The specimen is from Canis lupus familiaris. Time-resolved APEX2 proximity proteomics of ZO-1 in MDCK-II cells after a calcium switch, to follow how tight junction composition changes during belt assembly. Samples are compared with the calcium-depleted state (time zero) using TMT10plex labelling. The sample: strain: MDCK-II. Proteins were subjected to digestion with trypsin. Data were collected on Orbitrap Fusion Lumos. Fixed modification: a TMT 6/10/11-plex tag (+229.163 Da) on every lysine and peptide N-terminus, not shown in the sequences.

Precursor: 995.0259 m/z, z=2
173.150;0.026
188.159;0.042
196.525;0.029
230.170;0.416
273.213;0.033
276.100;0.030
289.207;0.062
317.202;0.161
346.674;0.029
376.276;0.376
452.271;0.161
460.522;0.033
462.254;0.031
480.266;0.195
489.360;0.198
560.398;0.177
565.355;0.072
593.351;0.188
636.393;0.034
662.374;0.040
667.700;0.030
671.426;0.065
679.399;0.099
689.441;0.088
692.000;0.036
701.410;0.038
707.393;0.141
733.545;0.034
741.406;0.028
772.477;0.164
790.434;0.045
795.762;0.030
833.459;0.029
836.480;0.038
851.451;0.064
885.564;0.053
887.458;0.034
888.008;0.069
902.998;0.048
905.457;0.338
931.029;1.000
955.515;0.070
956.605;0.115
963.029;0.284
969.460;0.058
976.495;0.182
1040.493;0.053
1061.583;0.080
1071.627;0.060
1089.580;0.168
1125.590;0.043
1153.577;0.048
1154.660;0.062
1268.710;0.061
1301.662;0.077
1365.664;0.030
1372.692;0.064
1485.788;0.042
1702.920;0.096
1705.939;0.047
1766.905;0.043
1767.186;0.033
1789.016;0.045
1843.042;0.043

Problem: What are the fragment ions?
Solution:
m/z 376.28: y1
m/z 489.36: y2
m/z 560.40: y3
m/z 689.44: y4
m/z 836.48: y5
m/z 317.20: b1
m/z 480.27: b2
m/z 593.35: b3
m/z 707.39: b4
m/z 969.46: b6
m/z 1040.49: b7
m/z 1153.58: b8
m/z 671.43: y4-H2O
m/z 772.48: y5-CH4SO
m/z 885.56: y6-CH4SO
m/z 956.61: y7-CH4SO
m/z 1071.63: y8-CH4SO
m/z 462.25: b2-H2O
m/z 790.43: b5-CH4SO
m/z 905.46: b6-CH4SO
m/z 976.50: b7-CH4SO
m/z 1089.58: b8-CH4SO
m/z 1365.66: b10-CH4SO
m/z 289.21: a1
m/z 452.27: a2
m/z 565.36: a3
m/z 679.40: a4
m/z 963.03: precursor-CH4SO++
m/z 230.17: intact tag

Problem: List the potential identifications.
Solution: {"SYLNM(ox)DAIM(ox)EAIK": "99%"}

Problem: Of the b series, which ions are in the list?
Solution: b1, b2, b3, b4, b6, b7 and b8.